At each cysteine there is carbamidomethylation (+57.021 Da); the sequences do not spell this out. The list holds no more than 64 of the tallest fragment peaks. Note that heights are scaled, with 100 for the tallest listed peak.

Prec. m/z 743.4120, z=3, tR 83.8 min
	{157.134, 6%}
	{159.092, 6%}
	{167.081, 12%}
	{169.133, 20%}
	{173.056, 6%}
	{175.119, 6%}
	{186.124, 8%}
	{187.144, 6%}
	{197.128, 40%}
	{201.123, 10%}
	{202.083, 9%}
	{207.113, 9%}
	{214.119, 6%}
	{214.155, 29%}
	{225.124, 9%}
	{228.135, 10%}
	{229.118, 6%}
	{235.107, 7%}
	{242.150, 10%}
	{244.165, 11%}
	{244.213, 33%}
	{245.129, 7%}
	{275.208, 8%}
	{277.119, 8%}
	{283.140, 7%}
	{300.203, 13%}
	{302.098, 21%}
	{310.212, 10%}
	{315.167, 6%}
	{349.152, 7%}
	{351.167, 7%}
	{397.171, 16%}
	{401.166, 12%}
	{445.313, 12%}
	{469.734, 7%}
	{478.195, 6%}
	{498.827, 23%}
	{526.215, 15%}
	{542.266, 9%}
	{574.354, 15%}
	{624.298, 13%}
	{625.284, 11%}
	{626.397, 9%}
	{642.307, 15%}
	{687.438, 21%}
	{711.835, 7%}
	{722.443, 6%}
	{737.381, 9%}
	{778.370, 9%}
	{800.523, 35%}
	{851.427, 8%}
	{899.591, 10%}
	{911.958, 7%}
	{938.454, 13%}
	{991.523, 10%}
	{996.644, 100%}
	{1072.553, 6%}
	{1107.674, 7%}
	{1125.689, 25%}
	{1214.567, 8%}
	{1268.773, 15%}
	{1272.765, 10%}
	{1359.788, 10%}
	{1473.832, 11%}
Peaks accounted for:
* 169.133 = int PV-CO
* 173.056 = int GD
* 197.128 = int PV
* 201.123 = int EV-CO
* 202.083 = int NS
* 207.113 = int SF-CO
* 214.155 = a2
* 225.124 = b2-NH3
* 228.135 = int IN
* 229.118 = int EV
* 235.107 = int SF
* 242.150 = b2
* 275.208 = y2
* 277.119 = int FE
* 302.098 = int GDE
* 310.212 = int PVL
* 315.167 = int INS
* 349.152 = int NSF
* 397.171 = b4-NH3
* 401.166 = int GDEV
* 445.313 = y4
* 478.195 = int NSFE
* 498.827 = y9 2+
* 526.215 = b5-NH3
* 574.354 = y5
* 624.298 = b6-H2O
* 625.284 = b6-NH3
* 642.307 = b6
* 687.438 = y6
* 737.381 = b7-H2O
* 800.523 = y7
* 851.427 = b8-H2O
* 899.591 = y8
* 938.454 = b9-H2O
* 996.644 = y9
* 1107.674 = y10-H2O
* 1125.689 = y10
* 1214.567 = b11-H2O
* 1272.765 = y11
* 1359.788 = y12
* 1473.832 = y13
First choice: QIGDEVINSFEPVLIEGLKK
Est. probability: 0.99
Mods: none; Molecular formula: C101H166N24O32; Precursor error: +1.9 ppm; Explained intensity: 75%; Protein's organism: Entamoeba histolytica; Precursor neutral mass: 2227.214 Da; Order not shown by the fragments: Q1-I2, G3-V6, G17-L18

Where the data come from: The sample is from Entamoeba histolytica HM-1:IMSS. Experimental condition: strain: HM-1:IMSS; material: trophozoites; genotype: empty vector (pEhEx-HA mock); treatment: DSP crosslinking; medium: BIS medium; extract: anti-HA co-immunoprecipitation eluate. Proteolysis: trypsin. For these measurements the instrument was Orbitrap Fusion Lumos.